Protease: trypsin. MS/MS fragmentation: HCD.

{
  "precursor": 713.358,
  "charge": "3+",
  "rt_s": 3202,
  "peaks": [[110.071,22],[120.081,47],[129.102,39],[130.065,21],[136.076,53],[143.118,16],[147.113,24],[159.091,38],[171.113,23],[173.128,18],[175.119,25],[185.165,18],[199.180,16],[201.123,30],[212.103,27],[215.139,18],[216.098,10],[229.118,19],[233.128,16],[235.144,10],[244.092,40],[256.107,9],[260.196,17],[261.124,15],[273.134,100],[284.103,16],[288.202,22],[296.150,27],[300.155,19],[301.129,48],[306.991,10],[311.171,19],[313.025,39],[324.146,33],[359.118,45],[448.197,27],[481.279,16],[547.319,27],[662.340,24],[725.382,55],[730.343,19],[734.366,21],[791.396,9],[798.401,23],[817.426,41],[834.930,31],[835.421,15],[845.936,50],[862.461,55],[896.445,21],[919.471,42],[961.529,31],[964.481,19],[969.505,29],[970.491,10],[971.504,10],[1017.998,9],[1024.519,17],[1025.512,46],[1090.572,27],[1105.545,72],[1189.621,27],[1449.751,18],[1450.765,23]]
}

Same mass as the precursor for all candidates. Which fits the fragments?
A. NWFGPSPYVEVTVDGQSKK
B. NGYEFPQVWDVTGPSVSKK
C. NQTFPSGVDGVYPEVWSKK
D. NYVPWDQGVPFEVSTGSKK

Option A.

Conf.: near certain
Peak labels: {"y1": 147.113, "y5": 547.319, "y6": 662.340, "y8": 862.461, "y9": 961.529, "y10": 1090.572, "y13": 1449.751, "y13++": 725.382, "y15++": 817.426, "y16++": 845.936, "y17++": 919.471, "b2": 301.129, "b3": 448.197, "y1-H2O": 129.102, "b2-NH3": 284.103, "a2": 273.134, "int VT-CO": 173.128, "int VT": 201.123, "int QS": 216.098, "int VE": 229.118, "int PY-CO": 233.128, "int PY": 261.124, "F immonium": 120.081, "Y immonium": 136.076, "W immonium": 159.091, "y13 isotope": 1450.765}